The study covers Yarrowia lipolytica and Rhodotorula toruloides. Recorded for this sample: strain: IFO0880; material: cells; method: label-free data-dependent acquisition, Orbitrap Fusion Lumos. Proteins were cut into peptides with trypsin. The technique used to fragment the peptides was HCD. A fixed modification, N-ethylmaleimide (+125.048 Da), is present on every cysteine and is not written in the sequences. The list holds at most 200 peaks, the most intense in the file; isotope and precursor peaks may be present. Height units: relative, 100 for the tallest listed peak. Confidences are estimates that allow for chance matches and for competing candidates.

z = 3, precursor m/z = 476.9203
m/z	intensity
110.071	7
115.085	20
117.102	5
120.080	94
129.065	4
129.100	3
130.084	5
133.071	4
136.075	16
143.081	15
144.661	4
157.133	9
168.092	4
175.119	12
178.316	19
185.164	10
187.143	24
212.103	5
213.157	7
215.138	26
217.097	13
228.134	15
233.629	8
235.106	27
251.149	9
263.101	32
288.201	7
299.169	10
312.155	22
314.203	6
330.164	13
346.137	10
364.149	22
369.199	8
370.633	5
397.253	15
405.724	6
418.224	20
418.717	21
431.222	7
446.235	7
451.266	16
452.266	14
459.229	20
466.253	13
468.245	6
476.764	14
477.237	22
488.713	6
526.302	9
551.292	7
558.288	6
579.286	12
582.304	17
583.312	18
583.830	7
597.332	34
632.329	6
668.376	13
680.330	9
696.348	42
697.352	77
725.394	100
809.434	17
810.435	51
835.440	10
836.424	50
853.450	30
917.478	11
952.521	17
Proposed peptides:
* FDTLVQGAAEHLK	firm, 99%
Mods: none; Theoretical neutral mass: 1427.7409 Da; Precursor mass error: -1.3 ppm; Intensity explained: 60%; Neutral mass: 1427.739 Da
Assigned peaks: 110.071 (H immonium), 115.085 (internal AA-CO), 120.080 (F immonium), 129.065 (internal GA), 130.084 (y1-NH3), 143.081 (internal AA), 185.164 (internal LV-CO), 187.143 (internal TL-CO), 213.157 (internal LV), 215.138 (internal TL), 228.134 (internal VQ), 235.106 (a2), 251.149 (internal HL), 263.101 (b2), 299.169 (y5++), 312.155 (internal DTL-H2O), 330.164 (internal DTL), 346.137 (b3-H2O), 364.149 (b3), 397.253 (y3), 418.224 (y8-H2O++), 418.717 (y8-NH3++), 459.229 (b4-H2O), 468.245 (y9-NH3++), 526.302 (y4), 558.288 (b5-H2O), 583.830 (y11++), 597.332 (y5), 632.329 (y12-H2O++), 668.376 (y6), 725.394 (y7), 835.440 (y8-H2O), 836.424 (y8-NH3), 853.450 (y8), 952.521 (y9)